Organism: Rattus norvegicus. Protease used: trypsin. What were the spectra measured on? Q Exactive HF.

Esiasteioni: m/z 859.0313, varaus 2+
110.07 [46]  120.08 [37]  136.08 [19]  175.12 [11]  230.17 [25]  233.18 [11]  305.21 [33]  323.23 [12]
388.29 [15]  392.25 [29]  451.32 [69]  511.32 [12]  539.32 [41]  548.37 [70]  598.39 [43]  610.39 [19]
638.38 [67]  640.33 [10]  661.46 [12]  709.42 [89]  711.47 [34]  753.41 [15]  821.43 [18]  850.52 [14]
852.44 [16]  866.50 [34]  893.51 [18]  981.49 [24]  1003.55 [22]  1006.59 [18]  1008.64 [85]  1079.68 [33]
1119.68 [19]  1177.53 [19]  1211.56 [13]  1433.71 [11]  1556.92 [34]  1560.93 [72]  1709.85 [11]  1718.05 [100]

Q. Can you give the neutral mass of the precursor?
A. It comes to 1716.048 Da, via (m/z − 1.00728) × 2.

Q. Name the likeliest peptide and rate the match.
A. [TMTpro]-SFVAPSILFK[TMTpro]
Probability: 99%

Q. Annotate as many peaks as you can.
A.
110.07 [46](unassigned)  120.08 [37](Imm-F)  136.08 [19](unassigned)  175.12 [11](unassigned)  230.17 [25](unassigned)  233.18 [11](unassigned)  305.21 [33](tag ion)  323.23 [12](unassigned)
388.29 [15](unassigned)  392.25 [29](b1)  451.32 [69](y1)  511.32 [12](a2)  539.32 [41](b2)  548.37 [70](unassigned)  598.39 [43](y2)  610.39 [19](a3)
638.38 [67](b3)  640.33 [10](unassigned)  661.46 [12](unassigned)  709.42 [89](b4)  711.47 [34](y3)  753.41 [15](unassigned)  821.43 [18](unassigned)  850.52 [14](p-NH3^2)
852.44 [16](unassigned)  866.50 [34](unassigned)  893.51 [18](b6)  981.49 [24](unassigned)  1003.55 [22](unassigned)  1006.59 [18](b7)  1008.64 [85](y6)  1079.68 [33](y7)
1119.68 [19](b8)  1177.53 [19](unassigned)  1211.56 [13](unassigned)  1433.71 [11](unassigned)  1556.92 [34](unassigned)  1560.93 [72](unassigned)  1709.85 [11](unassigned)  1718.05 [100](unassigned)

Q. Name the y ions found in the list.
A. y1, y2, y3, y6 and y7.

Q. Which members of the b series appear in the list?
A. b1, b2, b3, b4, b6, b7 and b8.

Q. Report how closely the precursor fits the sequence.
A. We calculate m/z 859.0308, so the error is +0.5 ppm.